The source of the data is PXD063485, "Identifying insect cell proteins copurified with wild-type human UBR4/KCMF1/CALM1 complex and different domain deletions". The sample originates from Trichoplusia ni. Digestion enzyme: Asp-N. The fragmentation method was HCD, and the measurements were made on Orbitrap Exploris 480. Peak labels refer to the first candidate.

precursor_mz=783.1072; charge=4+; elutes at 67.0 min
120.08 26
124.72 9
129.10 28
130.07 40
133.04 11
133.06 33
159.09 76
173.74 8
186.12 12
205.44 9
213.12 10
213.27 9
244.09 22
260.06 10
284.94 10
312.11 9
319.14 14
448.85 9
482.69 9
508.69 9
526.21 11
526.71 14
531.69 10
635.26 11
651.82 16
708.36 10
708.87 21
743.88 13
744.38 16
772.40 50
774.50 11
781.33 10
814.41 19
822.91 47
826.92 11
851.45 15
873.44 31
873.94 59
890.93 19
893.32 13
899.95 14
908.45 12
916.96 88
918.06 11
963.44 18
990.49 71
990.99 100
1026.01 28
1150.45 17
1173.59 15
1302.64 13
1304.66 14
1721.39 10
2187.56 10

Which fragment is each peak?
| m/z | ion |
|---|---|
| 990.99 | y17++ 13C |
| 916.96 | y16++ |
| 159.09 | immonium W |
| 990.49 | y17++ |
| 873.94 | y15++ 13C |
| 772.40 | y13++ |
| 822.91 | y14++ |
| 873.44 | y15++ |
| 1026.01 | y18++ |
| 120.08 | immonium F |
| 244.09 | b2+ |
| 1150.45 | b10+ |
| 744.38 | y12++ 13C |
| 651.82 | y10++ |
| 1173.59 | y9+ |
| 851.45 | y6+ |
| 319.14 | y2+ |
| 893.32 | b8+ |
| 1302.64 | y10+ |
| 743.88 | y12++ |
| 186.12 | internal-GK |
| 908.45 | y16-NH3++ |
| 133.04 | immonium C(cam) |
| 708.36 | y11++ |
| 531.69 | b9-NH3++ |

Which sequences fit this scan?
DQGKC[Carbamidomethyl]GSC[Carbamidomethyl]WAFSTTGALEGQHFRKTHY (99%)